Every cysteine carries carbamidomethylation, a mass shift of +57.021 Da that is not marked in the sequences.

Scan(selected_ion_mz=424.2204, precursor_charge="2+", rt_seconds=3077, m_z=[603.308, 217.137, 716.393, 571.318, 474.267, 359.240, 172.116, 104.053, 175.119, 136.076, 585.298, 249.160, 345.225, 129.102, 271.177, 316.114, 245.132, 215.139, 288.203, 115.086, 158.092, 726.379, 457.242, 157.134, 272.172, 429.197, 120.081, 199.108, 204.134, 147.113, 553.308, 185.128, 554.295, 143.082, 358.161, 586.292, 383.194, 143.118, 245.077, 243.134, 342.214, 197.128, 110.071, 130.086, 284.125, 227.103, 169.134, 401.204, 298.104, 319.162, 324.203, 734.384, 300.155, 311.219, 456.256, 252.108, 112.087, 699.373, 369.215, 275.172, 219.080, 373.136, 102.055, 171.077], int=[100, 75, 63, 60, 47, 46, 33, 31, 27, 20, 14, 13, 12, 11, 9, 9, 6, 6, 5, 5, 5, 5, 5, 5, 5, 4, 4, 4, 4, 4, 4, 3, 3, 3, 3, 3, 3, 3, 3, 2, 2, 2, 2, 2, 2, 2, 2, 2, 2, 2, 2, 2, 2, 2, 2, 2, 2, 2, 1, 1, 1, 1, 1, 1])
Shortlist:
* MLEDAIR (99%)
Chemical formula: C35H62N10O12S
Theoretical neutral mass: 846.4269 Da
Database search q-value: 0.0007
Peak assignments:
m/z 102.055: imm(E)
m/z 104.053: imm(M)
m/z 112.087: imm(R-NH3)
m/z 157.134: internal AI-CO
m/z 158.092: y1-NH3
m/z 175.119: y1
m/z 185.128: internal AI
m/z 215.139: internal LE-CO
m/z 217.137: a2
m/z 243.134: internal LE
m/z 245.077: internal ED
m/z 245.132: b2
m/z 271.177: y2-NH3
m/z 288.203: y2
m/z 298.104: internal EDA-H2O
m/z 300.155: internal DAI
m/z 316.114: internal EDA
m/z 342.214: y3-NH3
m/z 358.161: internal LED
m/z 359.240: y3
m/z 429.197: internal LEDA
m/z 456.256: y4-H2O
m/z 457.242: y4-NH3
m/z 474.267: y4
m/z 585.298: y5-H2O
m/z 603.308: y5
m/z 699.373: y6-NH3
m/z 716.393: y6

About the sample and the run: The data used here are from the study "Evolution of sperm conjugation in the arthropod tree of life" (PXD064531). Conditions of this sample: organism: Cuerna striata; material: spermatostyles (pooled from several males); extract: SDS-PAGE gel slice, in-gel tryptic digest; fraction: gel slice 3. Proteolysis: trypsin. The instrument used was Orbitrap Fusion Lumos.